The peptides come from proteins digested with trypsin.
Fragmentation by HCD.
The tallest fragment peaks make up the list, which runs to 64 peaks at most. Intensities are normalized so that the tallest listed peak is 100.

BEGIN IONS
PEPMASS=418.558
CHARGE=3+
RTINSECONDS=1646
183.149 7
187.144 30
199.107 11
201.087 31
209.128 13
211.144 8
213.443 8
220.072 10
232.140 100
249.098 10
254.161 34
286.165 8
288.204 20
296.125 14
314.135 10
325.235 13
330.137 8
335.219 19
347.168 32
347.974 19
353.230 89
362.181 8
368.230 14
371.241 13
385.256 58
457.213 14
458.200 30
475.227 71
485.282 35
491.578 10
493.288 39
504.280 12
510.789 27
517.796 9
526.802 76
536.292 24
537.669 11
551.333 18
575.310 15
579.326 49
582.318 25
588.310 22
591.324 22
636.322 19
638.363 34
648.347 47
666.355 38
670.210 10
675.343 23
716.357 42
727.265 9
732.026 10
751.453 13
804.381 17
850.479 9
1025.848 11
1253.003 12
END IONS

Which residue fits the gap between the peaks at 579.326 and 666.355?
Observed difference: 87.029. Matching residue: serine (S). Residue mass: 87.032.

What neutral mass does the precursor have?
The expression (m/z − 1.00728) × 3 evaluates to 1252.652 Da.

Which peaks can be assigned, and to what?
232.140 (y2 +GR), 347.168 (y3 +D), 475.227 (y4 +Q), 588.310 (y5 +L), 675.343 (y6 +S), 804.381 (y7 +E), 254.161 (b2 +RP), 353.230 (b3 +V), 579.326 (b5 +PE), 666.355 (b6 +S), 330.137 (y3-NH3), 457.213 (y4-H2O), 458.200 (y4-NH3), 335.219 (b3-H2O), 648.347 (b6-H2O), 325.235 (a3), 551.333 (a5), 638.363 (a6), 296.125 (int. PES-H2O), 314.135 (int. PES)

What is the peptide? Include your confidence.
RPVPESLQDGR - confident, 99%

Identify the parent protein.
pre-crRNA processing endonuclease (CT1134, Q8KDC0), residues 124 to 134.

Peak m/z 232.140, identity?
m/z 232.140 corresponds to y2, i.e. the last 2 residues (GR), charge 1+.

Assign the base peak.
m/z 232.140 represents y2, namely the last 2 residues (GR), charge 1+.